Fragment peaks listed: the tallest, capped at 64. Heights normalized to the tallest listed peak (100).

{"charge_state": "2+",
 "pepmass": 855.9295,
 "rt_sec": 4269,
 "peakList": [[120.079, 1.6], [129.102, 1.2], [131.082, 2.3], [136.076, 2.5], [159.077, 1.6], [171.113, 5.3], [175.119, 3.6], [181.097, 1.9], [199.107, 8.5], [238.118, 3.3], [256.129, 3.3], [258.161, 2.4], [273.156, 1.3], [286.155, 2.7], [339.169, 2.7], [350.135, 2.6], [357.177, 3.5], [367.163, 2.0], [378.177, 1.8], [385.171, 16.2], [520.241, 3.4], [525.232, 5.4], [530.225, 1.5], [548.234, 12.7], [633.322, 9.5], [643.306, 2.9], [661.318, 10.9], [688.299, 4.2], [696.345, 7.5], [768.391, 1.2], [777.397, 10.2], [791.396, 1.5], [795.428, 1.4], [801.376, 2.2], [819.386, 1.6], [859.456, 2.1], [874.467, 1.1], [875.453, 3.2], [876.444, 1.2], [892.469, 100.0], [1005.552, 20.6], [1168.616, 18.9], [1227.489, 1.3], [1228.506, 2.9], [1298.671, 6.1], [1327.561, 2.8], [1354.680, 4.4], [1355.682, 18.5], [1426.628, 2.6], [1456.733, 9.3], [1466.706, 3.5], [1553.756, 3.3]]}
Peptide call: SAPTGEYLPVGSFMVR [confident]
Formula: C77H119N19O23S
Theoretical neutral mass: 1709.8447 Da
Precursor error: -0.1 ppm
Intensity explained: 72%
Bonds covered: 8 of 15
Species: Sordaria macrospora
Observed mass: 1709.844 Da
Residues the ladder does not order: S1-A2, G5-E6, P9-V10, G11-V15
Assigned peaks: 120.079 -> imm F; 131.082 -> a2; 136.076 -> imm Y; 159.077 -> b2; 171.113 -> internal-PT-CO; 175.119 -> y1; 181.097 -> internal-PT-H2O; 199.107 -> internal-PT; 238.118 -> b3-H2O; 256.129 -> b3; 339.169 -> b4-H2O; 350.135 -> internal-GEY; 357.177 -> b4; 385.171 -> internal-PTGE; 525.232 -> b6-H2O; 548.234 -> internal-PTGEY; 661.318 -> internal-PTGEYL; 688.299 -> b7-H2O; 696.345 -> y6; 791.396 -> a8; 801.376 -> b8-H2O; 819.386 -> b8; 874.467 -> y8-H2O; 892.469 -> y8; 1005.552 -> y9; 1168.616 -> y10; 1354.680 -> y12

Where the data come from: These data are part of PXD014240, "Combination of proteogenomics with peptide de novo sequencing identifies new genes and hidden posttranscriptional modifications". The origin of the sample is Sordaria macrospora. Proteolysis: trypsin.